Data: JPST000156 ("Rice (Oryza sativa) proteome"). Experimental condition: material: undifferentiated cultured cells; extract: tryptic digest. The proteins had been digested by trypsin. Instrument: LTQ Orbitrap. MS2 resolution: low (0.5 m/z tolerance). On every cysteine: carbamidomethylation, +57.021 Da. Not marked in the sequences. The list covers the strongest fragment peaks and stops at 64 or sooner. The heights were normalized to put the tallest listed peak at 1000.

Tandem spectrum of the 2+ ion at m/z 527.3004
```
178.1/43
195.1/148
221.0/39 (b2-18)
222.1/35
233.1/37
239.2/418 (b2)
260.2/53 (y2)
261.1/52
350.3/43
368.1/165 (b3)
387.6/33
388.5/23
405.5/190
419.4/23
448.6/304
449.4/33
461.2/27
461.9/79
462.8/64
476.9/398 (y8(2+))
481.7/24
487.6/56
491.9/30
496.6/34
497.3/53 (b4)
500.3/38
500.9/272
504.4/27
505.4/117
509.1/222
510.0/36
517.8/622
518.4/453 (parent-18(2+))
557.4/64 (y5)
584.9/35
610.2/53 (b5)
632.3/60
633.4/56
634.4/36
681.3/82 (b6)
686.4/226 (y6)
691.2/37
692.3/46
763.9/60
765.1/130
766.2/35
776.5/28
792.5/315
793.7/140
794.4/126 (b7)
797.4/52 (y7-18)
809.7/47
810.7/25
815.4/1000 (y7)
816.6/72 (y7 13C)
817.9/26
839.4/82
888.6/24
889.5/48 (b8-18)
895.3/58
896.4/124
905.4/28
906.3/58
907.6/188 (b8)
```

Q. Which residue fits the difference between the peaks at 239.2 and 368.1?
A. Peak-to-peak difference 128.9; matches glutamate (E), residue mass 129.0.

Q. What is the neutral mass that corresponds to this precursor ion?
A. M = (m/z − 1.00728) × 2 = 1052.586 Da.

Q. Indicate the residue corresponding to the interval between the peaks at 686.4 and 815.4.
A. The step is 129.0; glutamate (E) has residue mass 129.0 and matches it.

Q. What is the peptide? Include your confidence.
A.
1) THEEIALLK: almost certain, 99%

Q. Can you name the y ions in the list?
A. y2, y5, y6, y7 and y8.

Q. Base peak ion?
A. The signal at m/z 815.4 corresponds to y7, namely the last 7 residues (EEIALLK), charge 1+.

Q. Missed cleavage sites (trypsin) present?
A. No missed sites.

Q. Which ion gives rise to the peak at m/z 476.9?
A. You are looking at y8(2+) at m/z 476.9, which corresponds to the last 8 residues (HEEIALLK), charge 2+.